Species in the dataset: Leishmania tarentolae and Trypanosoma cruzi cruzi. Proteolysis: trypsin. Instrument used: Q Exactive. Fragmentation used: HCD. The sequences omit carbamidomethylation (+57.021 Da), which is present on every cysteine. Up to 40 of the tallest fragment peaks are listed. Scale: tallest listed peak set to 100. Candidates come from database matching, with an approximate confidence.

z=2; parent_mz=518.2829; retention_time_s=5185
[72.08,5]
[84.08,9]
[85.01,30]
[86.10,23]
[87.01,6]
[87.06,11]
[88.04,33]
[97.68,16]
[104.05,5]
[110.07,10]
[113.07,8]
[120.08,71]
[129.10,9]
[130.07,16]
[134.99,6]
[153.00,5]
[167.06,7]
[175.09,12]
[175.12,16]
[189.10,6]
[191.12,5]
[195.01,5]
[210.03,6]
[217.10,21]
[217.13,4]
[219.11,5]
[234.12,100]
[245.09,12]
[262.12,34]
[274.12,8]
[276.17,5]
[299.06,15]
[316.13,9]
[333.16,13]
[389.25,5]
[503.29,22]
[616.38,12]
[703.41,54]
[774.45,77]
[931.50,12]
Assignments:
- y1, 175.12
- y2, 276.17
- y3, 389.25
- y4, 503.29
- y5, 616.38
- y6, 703.41
- y7, 774.45
- b2, 262.12
- b3, 333.16
- b2-NH3, 245.09
- b3-NH3, 316.13
- a1, 87.06
- a2, 234.12
- internal FA-CO, 191.12
- internal FA, 219.11
- immonium L/I, 86.10
- immonium F, 120.08
Likeliest peptide: NFASINLTR, 0.99
PTMs: none | Mass error: +0.3 ppm | Backbone bonds with an ion: 7 of 8 | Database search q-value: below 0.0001 | Protein: Enoyl reductase (ER) domain-containing protein (LtaPh_2912000, A0A640KKY4) | Location: 186-194 | Species: Leishmania tarentolae | Observed mass: 1034.551 Da